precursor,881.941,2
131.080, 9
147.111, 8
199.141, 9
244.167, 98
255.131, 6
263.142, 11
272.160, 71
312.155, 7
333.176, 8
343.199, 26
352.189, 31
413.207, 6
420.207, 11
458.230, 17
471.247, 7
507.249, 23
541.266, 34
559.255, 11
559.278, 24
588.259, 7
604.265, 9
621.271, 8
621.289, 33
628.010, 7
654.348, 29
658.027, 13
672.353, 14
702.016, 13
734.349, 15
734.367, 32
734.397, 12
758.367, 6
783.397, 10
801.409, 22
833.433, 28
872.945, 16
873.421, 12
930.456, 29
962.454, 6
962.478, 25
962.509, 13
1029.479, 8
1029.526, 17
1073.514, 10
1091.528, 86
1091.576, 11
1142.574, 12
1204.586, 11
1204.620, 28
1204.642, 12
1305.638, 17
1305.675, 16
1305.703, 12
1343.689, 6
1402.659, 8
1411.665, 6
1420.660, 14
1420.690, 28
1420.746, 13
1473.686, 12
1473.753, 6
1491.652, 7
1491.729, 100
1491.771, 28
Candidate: [Carbamidomethyl]-TLADTLEEVLNSSADK - 60%
Observed mass: 1761.867 Da
Fragment ions:
- 131.080: a1
- 147.111: y1
- 244.167: a2
- 272.160: b2
- 333.176: y3
- 343.199: b3
- 420.207: y4
- 458.230: b4
- 471.247: int(LEEV)
- 507.249: y5
- 541.266: b5-H2O
- 559.278: b5
- 604.265: y6-NH3
- 621.289: y6
- 654.348: b6-H2O
- 672.353: b6
- 734.367: y7
- 783.397: b7-H2O
- 801.409: b7
- 833.433: y8
- 872.945: parent-H2O 2+
- 873.421: parent-NH3 2+
- 930.456: b8
- 962.478: y9
- 1029.526: b9
- 1073.514: y10-H2O
- 1091.528: y10
- 1142.574: b10
- 1204.620: y11
- 1305.638: y12
- 1343.689: b12
- 1402.659: y13-H2O
- 1420.690: y13
- 1473.686: y14-H2O
- 1491.729: y14

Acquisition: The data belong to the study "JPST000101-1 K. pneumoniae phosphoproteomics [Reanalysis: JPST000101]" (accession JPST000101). Sample: Klebsiella pneumoniae. The sample: extract: phosphopeptide enrichment. The digest was prepared with trypsin. Which instrument? TripleTOF 5600.